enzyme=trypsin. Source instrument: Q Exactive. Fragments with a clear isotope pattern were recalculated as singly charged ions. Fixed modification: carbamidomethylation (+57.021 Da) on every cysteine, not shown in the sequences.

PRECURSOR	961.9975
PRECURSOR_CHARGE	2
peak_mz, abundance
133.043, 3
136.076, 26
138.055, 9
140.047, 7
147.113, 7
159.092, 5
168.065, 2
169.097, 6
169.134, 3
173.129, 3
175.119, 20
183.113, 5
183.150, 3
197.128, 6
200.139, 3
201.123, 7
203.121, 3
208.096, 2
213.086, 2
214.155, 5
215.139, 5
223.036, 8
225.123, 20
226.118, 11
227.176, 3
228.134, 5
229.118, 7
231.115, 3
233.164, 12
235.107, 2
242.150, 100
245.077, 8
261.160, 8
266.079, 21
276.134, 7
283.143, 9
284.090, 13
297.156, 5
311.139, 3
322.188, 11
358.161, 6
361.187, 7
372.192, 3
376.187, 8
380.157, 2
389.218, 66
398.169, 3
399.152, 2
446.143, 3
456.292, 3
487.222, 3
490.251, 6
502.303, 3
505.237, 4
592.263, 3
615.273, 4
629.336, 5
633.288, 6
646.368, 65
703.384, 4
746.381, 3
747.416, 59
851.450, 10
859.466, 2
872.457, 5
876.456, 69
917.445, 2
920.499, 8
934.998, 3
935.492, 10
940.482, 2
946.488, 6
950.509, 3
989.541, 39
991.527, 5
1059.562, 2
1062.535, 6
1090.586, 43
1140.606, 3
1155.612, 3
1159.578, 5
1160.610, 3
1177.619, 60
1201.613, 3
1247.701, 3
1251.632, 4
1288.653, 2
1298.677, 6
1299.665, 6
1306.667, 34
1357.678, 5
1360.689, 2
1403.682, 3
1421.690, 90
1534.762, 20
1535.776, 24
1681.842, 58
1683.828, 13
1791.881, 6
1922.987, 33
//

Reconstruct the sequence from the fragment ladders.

The precursor is at m/z 961.9975, its charge is 2+, and its neutral mass is 1921.980 Da.

y ladder (C-terminus first), start = water + proton (19.018):
y1 175.119: +156.101 = R
y2 322.188: +147.069 = F
y(n) 646.368: +324.180 = an open gap
y(n) 747.416: +101.048 = T
y(n) 876.456: +129.040 = E
y(n) 989.541: +113.085 = L/I
y(n) 1090.586: +101.045 = T
y(n) 1177.619: +87.033 = S
y(n) 1306.667: +129.048 = E
y(n) 1421.690: +115.023 = D
y(n) 1534.762: +113.072 = L/I
y(n) 1681.842: +147.080 = F
Last y -> MH+ (whole peptide): 241.15 = a gap, perhaps L/I + Q

Series: b; read from: N-terminus; start: a proton (1.007):
b2 242.150: +241.143 = a gap, perhaps L/I + Q
b3 389.218: +147.068 = F
b4 502.303: +113.085 = L/I

Combined: <gap 241.143>FLDESTLET<gap 324.180>FR. These steps give only the mass of each gap. L is written for L/I.

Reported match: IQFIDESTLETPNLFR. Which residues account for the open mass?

241.143 Da is IQ, whose residues add up to 241.143.
324.180 Da is PNL, whose residues add up to 324.180.
The peptide's calculated mass is 1921.979 Da.

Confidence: almost certain, 99%
Marked peaks: y1 +R = 175.119, y2 +F = 322.188, y5 +PNL = 646.368, y6 +T = 747.416, y7 +E = 876.456, y8 +L = 989.541, y9 +T = 1090.586, y10 +S = 1177.619, y11 +E = 1306.667, y12 +D = 1421.690, y13 +I = 1534.762, y14 +F = 1681.842, b2 +IQ = 242.150, b3 +F = 389.218, b4 +I = 502.303, y5-NH3 = 629.336, y11-H2O = 1288.653, y12-H2O = 1403.682, y15-H2O = 1791.881, b2-NH3 = 225.123, b3-NH3 = 372.192, a2 = 214.155, parent = 1922.987, int(TL-H2O) = 197.128, int(NL-CO) = 200.139, int(ID-CO) = 201.123, int(TL) = 215.139, int(NL) = 228.134, int(ID) = 229.118, int(FI-CO) = 233.164, int(DE) = 245.077, int(FI) = 261.160, int(QF) = 276.134, int(IDE) = 358.161, int(FID) = 376.187, y13 M+1 = 1535.776